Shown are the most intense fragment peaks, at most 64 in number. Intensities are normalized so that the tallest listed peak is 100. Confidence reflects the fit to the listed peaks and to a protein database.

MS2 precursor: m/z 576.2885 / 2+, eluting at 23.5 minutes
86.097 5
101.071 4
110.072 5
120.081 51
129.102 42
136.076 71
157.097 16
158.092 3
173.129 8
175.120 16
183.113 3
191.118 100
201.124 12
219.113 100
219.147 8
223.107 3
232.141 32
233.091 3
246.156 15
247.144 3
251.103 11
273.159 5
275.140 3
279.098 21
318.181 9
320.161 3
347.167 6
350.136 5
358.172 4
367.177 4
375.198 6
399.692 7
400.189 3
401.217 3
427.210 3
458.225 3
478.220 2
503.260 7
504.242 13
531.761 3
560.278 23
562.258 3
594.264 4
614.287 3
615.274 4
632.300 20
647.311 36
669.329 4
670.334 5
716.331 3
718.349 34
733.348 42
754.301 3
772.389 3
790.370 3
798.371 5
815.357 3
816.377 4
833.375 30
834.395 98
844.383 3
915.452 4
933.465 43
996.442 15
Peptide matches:
1. AFVTTQEEAR (99%)
Modified residues: none
Molecular formula: C49H78N14O18
Calculated mass: 1150.5619 Da
Error: +0.5 ppm
Intensity explained: 57%
From protein: Alanine--tRNA ligase (alaS, Q0RF65)
Position in protein: 630-639
Order not shown by the fragments: A1-F2
Peak identities:
Imm-Q: 101.071
Imm-F: 120.081
y1-NH3: 158.092
int VT-CO: 173.129
y1: 175.120
int VT-H2O: 183.113
a2: 191.118
int VT: 201.124
b2: 219.113
int FV-CO: 219.147
y2: 246.156
int FV: 247.144
b3: 318.181
y3-NH3: 358.172
y6^2: 367.177
y3: 375.198
b4-H2O: 401.217
y4: 504.242
y9-H2O^2: 531.761
y5-H2O: 614.287
y5-NH3: 615.274
y5: 632.300
y6: 733.348
y7: 834.395
y8-H2O: 915.452
y8: 933.465
Probable second peptide in the scan: GVYDASGGVDGR (2+, m/z 576.77): b2 157.097, y2 232.141, b3 320.161, y3 347.167, y5 503.260, y6 560.278, y7 647.311, y8 718.349, y9 833.375, y10 996.442

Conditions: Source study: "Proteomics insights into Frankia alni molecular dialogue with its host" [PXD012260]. Sample species: Frankia alni ACN14a. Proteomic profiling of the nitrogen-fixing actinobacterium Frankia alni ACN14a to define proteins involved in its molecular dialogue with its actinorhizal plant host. The sample: strain: ACN14a. The enzyme used for digestion was trypsin. Spectra were acquired on Q Exactive.